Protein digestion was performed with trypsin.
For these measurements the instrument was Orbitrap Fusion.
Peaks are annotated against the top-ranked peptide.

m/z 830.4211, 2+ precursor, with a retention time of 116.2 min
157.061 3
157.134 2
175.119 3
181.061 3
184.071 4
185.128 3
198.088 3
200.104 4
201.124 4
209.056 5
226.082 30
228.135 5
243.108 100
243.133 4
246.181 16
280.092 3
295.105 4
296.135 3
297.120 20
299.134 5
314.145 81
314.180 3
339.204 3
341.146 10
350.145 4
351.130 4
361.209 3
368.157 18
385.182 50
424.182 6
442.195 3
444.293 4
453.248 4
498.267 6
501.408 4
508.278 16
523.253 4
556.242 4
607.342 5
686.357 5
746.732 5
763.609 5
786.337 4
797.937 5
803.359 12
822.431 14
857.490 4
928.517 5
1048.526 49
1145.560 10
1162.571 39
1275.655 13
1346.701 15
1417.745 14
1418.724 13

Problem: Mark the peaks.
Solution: y_2 +VK (246.18), y_3 +D (361.21), y_4 +F (508.28), y_5 +V (607.34), y_7 +NT (822.43), y_9 +PE (1048.53), y_10 +N (1162.57), y_11 +I (1275.66), y_12 +A (1346.70), y_13 +A (1417.75), b_2 +NQ (243.11), b_3 +A (314.15), b_4 +A (385.18), b_5 +I (498.27), b_2-NH3 (226.08), b_3-H2O (296.14), b_3-NH3 (297.12), b_4-NH3 (368.16), internal AI-CO (157.13), internal AI (185.13), internal QA (200.10), internal TV (201.12), internal IN (228.14), internal NPE (341.15), internal PENT (442.20)

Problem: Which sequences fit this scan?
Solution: NQAAINPENTVFDVK
Confidence: almost certain
Not ruled out: none

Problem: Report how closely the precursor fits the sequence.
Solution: Compared with the calculated m/z (830.4205), the error amounts to +0.8 ppm.

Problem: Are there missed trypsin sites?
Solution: No, none.

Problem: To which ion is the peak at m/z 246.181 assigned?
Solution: m/z 246.181: y_2, the last 2 residues (VK), charge 1+.